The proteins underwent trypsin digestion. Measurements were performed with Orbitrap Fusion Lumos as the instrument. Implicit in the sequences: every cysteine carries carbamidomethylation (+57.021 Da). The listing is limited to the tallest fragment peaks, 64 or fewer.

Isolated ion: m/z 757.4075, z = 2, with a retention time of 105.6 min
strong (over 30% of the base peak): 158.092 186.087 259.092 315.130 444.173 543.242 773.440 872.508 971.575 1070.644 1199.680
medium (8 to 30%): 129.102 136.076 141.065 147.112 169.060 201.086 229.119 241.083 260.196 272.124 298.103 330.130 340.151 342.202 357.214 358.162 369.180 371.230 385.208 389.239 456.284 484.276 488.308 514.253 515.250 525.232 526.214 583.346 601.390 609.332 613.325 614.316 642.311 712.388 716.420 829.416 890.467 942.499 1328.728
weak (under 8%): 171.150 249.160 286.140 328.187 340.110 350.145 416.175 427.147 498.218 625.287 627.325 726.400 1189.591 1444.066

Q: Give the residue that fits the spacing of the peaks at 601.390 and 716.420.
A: The gap is 115.030, which matches aspartate (D), residue mass 115.027.

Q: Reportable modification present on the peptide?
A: No, none.

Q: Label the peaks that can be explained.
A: 147.11 y1 +K, 260.20 y2 +I, 389.24 y3 +E, 488.31 y4 +V, 601.39 y5 +L, 716.42 y6 +D, 773.44 y7 +G, 872.51 y8 +V, 971.58 y9 +V, 1070.64 y10 +V, 1199.68 y11 +E, 1328.73 y12 +E, 186.09 b2 +NA, 315.13 b3 +E, 444.17 b4 +E, 543.24 b5 +V, 642.31 b6 +V, 129.10 y1-H2O, 371.23 y3-H2O, 169.06 b2-NH3, 298.10 b3-NH3, 427.15 b4-NH3, 525.23 b5-H2O, 526.21 b5-NH3, 625.29 b6-NH3, 158.09 a2, 416.18 a4, 614.32 a6, 201.09 int(AE), 229.12 int(EV), 241.08 int(EE-H2O), 259.09 int(EE), 272.12 int(VGD), 286.14 int(GDL), 328.19 int(EVV), 330.13 int(AEE), 340.15 int(EEV-H2O), 342.20 int(LVE), 358.16 int(EEV), 385.21 int(VGDL)

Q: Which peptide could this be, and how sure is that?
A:
1. NAEEVVVGDLVEIK, probability 99%